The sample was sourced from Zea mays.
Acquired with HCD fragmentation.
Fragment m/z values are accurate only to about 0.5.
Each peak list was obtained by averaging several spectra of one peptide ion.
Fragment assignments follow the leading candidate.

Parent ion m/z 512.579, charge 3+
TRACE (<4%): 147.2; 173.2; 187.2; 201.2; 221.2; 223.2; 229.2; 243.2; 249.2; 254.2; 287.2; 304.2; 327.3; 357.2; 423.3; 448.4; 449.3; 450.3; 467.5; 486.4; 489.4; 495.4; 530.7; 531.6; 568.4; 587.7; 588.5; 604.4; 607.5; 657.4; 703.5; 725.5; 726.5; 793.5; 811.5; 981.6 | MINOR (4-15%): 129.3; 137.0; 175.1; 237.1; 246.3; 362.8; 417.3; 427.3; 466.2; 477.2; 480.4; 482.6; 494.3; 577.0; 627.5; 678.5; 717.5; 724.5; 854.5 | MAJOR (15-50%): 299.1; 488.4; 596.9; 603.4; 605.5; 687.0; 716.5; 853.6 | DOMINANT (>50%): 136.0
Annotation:
| m/z | ion |
|---|---|
| 136.0 | immonium Y |
| 175.1 | y1 |
| 287.2 | y2-17 |
| 299.1 | a2 |
| 304.2 | y2 |
| 327.3 | b2 |
| 417.3 | y3 |
| 427.3 | y7^2 |
| 482.6 | y8-18^2 |
| 488.4 | y4 |
| 489.4 | y4+i |
| 577.0 | y10^2 |
| 603.4 | y5 |
| 604.4 | y5+i |
| 605.5 | y11^2 |
| 687.0 | y12^2 |
| 716.5 | y6 |
| 717.5 | y6+i |
| 853.6 | y7 |
| 854.5 | y7+i |
| 981.6 | y8 |
Potential peptides:
#1 YYGGNQHIDAIER, firm, 99%
Modifications: none
Chemical formula: C67H98N20O22
Intensity explained: 66%